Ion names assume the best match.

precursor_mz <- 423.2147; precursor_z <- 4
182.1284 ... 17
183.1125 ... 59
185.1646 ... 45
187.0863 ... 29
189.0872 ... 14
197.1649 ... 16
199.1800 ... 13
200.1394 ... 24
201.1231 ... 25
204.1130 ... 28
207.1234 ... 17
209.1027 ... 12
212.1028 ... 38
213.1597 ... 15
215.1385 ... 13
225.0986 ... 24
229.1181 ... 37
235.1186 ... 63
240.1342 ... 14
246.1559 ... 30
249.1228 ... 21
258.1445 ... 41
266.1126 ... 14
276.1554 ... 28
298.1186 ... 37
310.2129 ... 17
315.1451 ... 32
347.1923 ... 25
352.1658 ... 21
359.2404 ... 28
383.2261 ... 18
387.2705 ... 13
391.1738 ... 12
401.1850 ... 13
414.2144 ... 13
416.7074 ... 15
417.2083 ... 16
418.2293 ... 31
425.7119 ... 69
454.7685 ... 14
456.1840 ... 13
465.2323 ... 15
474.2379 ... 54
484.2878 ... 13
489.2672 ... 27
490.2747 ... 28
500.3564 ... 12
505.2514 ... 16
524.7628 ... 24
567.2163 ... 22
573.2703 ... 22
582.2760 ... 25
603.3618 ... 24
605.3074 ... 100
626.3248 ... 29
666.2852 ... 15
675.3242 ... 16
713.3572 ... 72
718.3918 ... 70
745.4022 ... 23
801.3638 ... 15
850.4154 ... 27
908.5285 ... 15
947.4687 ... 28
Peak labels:
y2-H2O	258.1445
y2	276.1554
b2-NH3	298.1186
b2	315.1451
y3	347.1923
b3	414.2144
y8-H2O 2+	416.7074
y8-H2O 2+ isotope	417.2083
y4	418.2293
y8 2+	425.7119
y9-H2O 2+	465.2323
y9 2+	474.2379
y5	489.2672
y10 2+	524.7628
y11-H2O 2+	573.2703
y11 2+	582.2760
y6	626.3248
y7	713.3572
y8	850.4154
y9	947.4687
Assignment: WQVIDTPHSHAAAEK
Assignment confidence: near certain, 99%
Other contenders: n/a
Modified residues: none; Molecular formula: C75H112N22O23; Calculated monoisotopic mass: 1688.8271 Da; Error: +1.6 ppm; Explained intensity: 37%; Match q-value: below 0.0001; Source protein: Phosphate acetyl/butyryltransferase family protein (CT1085, Q8KDG5); Residues: 92-106; Protein's organism: Chlorobaculum tepidum; Observed mass: 1688.830 Da; Order taken from the database: W1-Q2, E14-K15

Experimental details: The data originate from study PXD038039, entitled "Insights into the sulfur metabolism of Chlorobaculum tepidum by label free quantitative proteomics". The sample material stems from Chlorobaculum tepidum TLS. Conditions of this sample: material: whole cell lysate; time: 20 hours post incubation. The protein sample was treated with trypsin for digestion. Fragmentation technique: HCD.